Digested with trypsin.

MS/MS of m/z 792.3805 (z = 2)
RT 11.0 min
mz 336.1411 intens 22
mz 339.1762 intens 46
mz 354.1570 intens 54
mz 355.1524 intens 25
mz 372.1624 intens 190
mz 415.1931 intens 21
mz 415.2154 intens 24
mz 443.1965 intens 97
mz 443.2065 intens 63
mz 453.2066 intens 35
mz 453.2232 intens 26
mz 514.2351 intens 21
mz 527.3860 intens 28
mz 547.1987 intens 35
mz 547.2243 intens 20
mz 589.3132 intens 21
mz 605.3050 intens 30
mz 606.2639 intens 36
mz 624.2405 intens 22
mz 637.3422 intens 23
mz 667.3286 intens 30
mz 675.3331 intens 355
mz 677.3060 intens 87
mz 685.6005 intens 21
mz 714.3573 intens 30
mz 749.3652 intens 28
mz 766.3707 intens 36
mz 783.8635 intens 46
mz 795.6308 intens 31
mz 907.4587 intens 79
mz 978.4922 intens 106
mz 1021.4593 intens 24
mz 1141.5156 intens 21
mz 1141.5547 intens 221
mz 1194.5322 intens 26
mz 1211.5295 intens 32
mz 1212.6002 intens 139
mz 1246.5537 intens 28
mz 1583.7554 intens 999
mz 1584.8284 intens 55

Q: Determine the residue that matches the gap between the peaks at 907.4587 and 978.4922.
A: The separation is 71.0335, consistent with alanine (A) at residue mass 71.0371.

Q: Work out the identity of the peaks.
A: 453.2066 y3 +DYR, 907.4587 y7, 978.4922 y8 +A, 1141.5547 y9 +Y, 1212.6002 y10 +A, 675.3331 y11^2 +H, 372.1624 b3 +SFH, 443.2065 b4 +A, 606.2639 b5 +Y, 677.3060 b6 +A, 354.1570 b3-18, 783.8635 prec-17^2, 1583.7554 prec

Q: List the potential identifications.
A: {"SFHAYANNLLDYR": "99%"}